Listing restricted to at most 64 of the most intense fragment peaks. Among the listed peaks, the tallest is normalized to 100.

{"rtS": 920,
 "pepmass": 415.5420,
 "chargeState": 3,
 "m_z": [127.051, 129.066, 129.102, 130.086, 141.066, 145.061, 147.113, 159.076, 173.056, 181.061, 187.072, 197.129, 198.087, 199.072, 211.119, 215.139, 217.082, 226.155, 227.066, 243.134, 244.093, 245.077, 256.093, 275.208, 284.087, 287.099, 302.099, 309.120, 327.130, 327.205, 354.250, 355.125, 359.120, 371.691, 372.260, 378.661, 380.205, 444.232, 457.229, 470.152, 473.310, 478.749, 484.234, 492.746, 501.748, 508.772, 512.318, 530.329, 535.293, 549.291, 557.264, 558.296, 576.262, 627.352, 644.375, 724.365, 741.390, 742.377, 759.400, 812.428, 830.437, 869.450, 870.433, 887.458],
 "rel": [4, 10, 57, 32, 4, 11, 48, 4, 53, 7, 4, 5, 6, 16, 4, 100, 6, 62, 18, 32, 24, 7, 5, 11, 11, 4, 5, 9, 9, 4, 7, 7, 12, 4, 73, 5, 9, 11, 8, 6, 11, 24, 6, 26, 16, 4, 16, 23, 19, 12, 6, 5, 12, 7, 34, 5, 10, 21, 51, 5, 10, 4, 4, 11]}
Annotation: 147.113 y(1); 275.208 y(2); 372.260 y(3); 473.310 y(4); 530.329 y(5); 644.375 y(6); 759.400 y(7); 380.205 y(7)(2+); 830.437 y(8); 887.458 y(9); 444.232 y(9)(2+); 501.748 y(10)(2+); 243.134 b(2); 129.102 y(1)-H2O; 130.086 y(1)-NH3; 354.250 y(3)-H2O; 512.318 y(5)-H2O; 627.352 y(6)-NH3; 741.390 y(7)-H2O; 742.377 y(7)-NH3; 371.691 y(7)-NH3(2+); 812.428 y(8)-H2O; 869.450 y(9)-H2O; 870.433 y(9)-NH3; 492.746 y(10)-H2O(2+); 557.264 y(11)-H2O(2+); 215.139 a(2); 129.066 int GA; 141.066 int GT-H2O; 145.061 int DG-CO; 159.076 int GT; 173.056 int DG; 187.072 int AD; 217.082 int ED-CO; 226.155 int PK; 227.066 int ED-H2O; 244.093 int DGA; 245.077 int ED; 284.087 int EDG-H2O; 287.099 int DNG; 302.099 int EDG; 327.205 int TPK; 359.120 int DGAD
What it could be:
1) LEDGADNGTPKK	0.99
Modifications: none; Molecular formula: C51H85N15O21; Calculated monoisotopic mass: 1243.6044 Da; Precursor mass error: -0.2 ppm; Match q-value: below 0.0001; From protein: Nucleolar protein 58 (LOC113501219, A0A7E5WD37); Location: 462-473; Protein's organism: Trichoplusia ni; Measured neutral mass: 1243.604 Da; Order not fixed by the main ion series: L1-E2

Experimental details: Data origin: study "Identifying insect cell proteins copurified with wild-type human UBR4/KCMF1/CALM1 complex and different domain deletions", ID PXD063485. The material is from Trichoplusia ni. Recorded for this sample: strain: High Five cells; material: purified recombinant human UBR4/KCMF1/CALM1 complex with copurified insect proteins; extract: HisTrap affinity and size-exclusion purification. Digest: trypsin. Instrument: Orbitrap Exploris 480; fragmentation: HCD.